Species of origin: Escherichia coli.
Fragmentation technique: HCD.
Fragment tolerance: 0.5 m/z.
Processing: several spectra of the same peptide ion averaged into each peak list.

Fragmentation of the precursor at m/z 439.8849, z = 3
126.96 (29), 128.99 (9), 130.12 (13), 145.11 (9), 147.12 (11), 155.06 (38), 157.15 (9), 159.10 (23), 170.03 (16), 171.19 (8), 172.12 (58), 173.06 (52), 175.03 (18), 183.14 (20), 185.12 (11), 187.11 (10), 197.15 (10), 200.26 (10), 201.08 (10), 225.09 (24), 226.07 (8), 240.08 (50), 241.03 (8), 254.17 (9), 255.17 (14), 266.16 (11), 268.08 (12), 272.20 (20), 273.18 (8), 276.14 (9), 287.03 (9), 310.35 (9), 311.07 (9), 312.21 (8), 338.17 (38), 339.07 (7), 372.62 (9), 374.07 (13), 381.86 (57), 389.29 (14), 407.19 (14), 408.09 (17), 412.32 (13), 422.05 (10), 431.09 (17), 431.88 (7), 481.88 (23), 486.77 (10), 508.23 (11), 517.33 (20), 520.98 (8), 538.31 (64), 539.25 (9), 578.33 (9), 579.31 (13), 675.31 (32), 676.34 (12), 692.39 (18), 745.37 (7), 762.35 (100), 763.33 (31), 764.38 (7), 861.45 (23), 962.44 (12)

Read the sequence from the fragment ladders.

At charge 3+, a precursor m/z of 439.8849 gives a neutral mass of 1316.633 Da.

y ions in order from the C-terminus, measured from water plus a proton (19.018):
y1 175.03: +156.01 = R
y2 276.14: +101.11 = T
y3 389.29: +113.15 = L/I
y? 538.31: +149.02 = a gap, left open
y? 675.31: +137.00 = H
y? 762.35: +87.04 = S
y? 861.45: +99.10 = V
y? 962.44: +100.99 = T
Gap between the last y ion and the whole peptide (MH+): 355.20 = a gap, left open

So far the sequence reads [gap 355.20]TVSH[gap 149.02]LTR, with masses in place of the unread parts. Leu and Ile weigh the same, so both are written L.

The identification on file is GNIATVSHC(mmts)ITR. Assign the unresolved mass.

- GNIA: calculated 355.186, observed 355.20
- C(mmts): calculated 148.997, observed 149.02
Calculated mass 1316.633 Da; observed 1316.633 Da.

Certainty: 0.99
Fragment ions:
155.06 → b2-NH3
157.15 → y1-H2O
172.12 → b2
175.03 → y1
276.14 → y2
338.17 → b4-H2O or y5²⁺
381.86 → y6²⁺
389.29 → y3
481.88 → y8²⁺
517.33 → y9²⁺
538.31 → y4
539.25 → y4 M+1
675.31 → y5
676.34 → y5 M+1
745.37 → y6-NH3
762.35 → y6
763.33 → y6 M+1
861.45 → y7
962.44 → y8